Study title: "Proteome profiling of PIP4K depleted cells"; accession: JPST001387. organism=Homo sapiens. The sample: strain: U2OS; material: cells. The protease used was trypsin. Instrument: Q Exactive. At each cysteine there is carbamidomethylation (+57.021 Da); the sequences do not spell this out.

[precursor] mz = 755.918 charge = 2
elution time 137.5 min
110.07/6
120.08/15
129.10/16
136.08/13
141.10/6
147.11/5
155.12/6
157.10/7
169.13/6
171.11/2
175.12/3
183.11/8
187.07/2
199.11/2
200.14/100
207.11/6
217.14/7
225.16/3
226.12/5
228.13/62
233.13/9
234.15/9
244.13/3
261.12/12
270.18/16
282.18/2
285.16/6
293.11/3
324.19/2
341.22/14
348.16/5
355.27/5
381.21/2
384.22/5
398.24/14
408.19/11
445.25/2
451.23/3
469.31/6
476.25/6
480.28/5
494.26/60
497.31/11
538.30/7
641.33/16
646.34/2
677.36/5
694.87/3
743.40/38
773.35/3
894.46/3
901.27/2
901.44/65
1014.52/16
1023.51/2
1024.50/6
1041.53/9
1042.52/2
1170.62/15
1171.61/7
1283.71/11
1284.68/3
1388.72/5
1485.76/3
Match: NIIGVIPYFPYSK
Certainty: firm
Elemental formula: C75H111N15O18
Theoretical neutral mass: 1509.8232 Da
Explained intensity: 71%
Backbone bonds with an ion: 9 of 12
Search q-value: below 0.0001
From protein: Phosphoribosyl pyrophosphate synthase-associated protein 1 (PRPSAP1, Q14558)
Protein positions: 91-103
Neutral mass: 1509.821 Da
Residues the ladder does not order: N1-I2, P7-Y8, P10-Y11
Interpreted peaks:
110.07/6 "n/a"
120.08/15 "imm(F)"
129.10/16 "y_1-H2O"
136.08/13 "imm(Y)"
141.10/6 "n/a"
147.11/5 "y_1"
155.12/6 "n/a"
157.10/7 "n/a"
169.13/6 "n/a"
171.11/2 "int(IG)"
175.12/3 "n/a"
183.11/8 "n/a"
187.07/2 "n/a"
199.11/2 "n/a"
200.14/100 "a_2"
207.11/6 "n/a"
217.14/7 "n/a"
225.16/3 "n/a"
226.12/5 "n/a"
228.13/62 "b_2"
233.13/9 "int(PY-CO)"
234.15/9 "y_2"
244.13/3 "n/a"
261.12/12 "int(PY)"
270.18/16 "int(IGV)"
282.18/2 "n/a"
285.16/6 "n/a"
293.11/3 "n/a"
324.19/2 "b_3-NH3"
341.22/14 "b_3"
348.16/5 "int(PYS)"
355.27/5 "n/a"
381.21/2 "b_4-NH3"
384.22/5 "n/a"
398.24/14 "b_4"
408.19/11 "int(PYF)"
445.25/2 "n/a"
451.23/3 "y_7^2+"
469.31/6 "a_5"
476.25/6 "y_4-H2O"
480.28/5 "b_5-NH3"
494.26/60 "y_4"
497.31/11 "b_5"
538.30/7 "n/a"
641.33/16 "y_5"
646.34/2 "n/a"
677.36/5 "n/a"
694.87/3 "n/a"
743.40/38 "n/a"
773.35/3 "n/a"
894.46/3 "n/a"
901.27/2 "n/a"
901.44/65 "y_7"
1014.52/16 "n/a"
1023.51/2 "n/a"
1024.50/6 "n/a"
1041.53/9 "n/a"
1042.52/2 "n/a"
1170.62/15 "y_10"
1171.61/7 "n/a"
1283.71/11 "y_11"
1284.68/3 "n/a"
1388.72/5 "n/a"
1485.76/3 "n/a"
Likely also present: GVSFYEVPPHLFAVADTVYR, 3+, precursor 756.39. Ions: b_2 157.10; y_1 175.12; b_3 244.13; y_4 538.30; y_9 1041.53; y_12 1388.72